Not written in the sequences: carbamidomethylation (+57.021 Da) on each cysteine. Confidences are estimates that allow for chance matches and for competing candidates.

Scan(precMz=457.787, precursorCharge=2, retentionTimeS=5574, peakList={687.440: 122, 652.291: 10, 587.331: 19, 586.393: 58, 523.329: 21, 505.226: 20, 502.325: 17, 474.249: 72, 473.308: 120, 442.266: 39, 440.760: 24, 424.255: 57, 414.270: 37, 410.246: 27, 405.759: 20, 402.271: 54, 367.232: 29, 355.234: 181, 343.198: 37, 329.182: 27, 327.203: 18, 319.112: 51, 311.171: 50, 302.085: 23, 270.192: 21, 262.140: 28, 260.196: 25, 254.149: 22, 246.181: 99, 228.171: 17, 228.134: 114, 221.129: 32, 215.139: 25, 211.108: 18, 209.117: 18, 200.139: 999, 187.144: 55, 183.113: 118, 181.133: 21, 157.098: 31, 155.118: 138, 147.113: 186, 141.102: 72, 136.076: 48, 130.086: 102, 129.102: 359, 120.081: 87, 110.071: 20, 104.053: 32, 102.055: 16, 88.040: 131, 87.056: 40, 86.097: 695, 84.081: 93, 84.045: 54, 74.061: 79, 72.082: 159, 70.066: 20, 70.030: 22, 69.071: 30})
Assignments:
| m/z | ion |
|---|---|
| 200.139 | a(2) |
| 86.097 | imm. L/I |
| 129.102 | y(1)-H2O |
| 147.113 | y(1) |
| 72.082 | imm. V |
| 687.440 | y(7) |
| 473.308 | y(5) |
| 228.134 | b(2) |
| 130.086 | y(1)-NH3 |
| 246.181 | y(2) |
| 84.081 | imm. K-NH3 |
| 74.061 | imm. T |
| 586.393 | y(6) |
| 424.255 | b(4)-H2O |
| 187.144 | internal IT-CO |
| 402.271 | y(4) |
| 311.171 | b(3)-H2O |
| 87.056 | a(1) |
| 442.266 | b(4) |
| 414.270 | a(4) |
| 343.198 | internal TIAG |
| 157.098 | internal GV |
| 329.182 | b(3) |
| 215.139 | internal IT |
| 211.108 | b(2)-NH3 |
| 327.203 | internal AGVV |
| 228.171 | y(2)-H2O |
Top candidate: NITIAGVVK
Reliability: very strong, 99%
Chemical formula: C41H75N11O12; Theoretical neutral mass: 913.5597 Da; Share of listed intensity explained: 72%; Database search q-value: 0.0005; Protein match: Flagellar P-ring protein (flgI, O25028); Precursor neutral mass: 913.559 Da; Stretches of unproven order: N1-I2, G6-V7
Probable second peptide in the scan: RIM[Oxidation]GLMFNEDK (3+), giving y(2) 262.140, b(2) 270.192, b(4) 474.249, y(4) 505.226, b(5) 587.331, y(5) 652.291

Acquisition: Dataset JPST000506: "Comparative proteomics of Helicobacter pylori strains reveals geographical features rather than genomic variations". The proteins underwent trypsin digestion.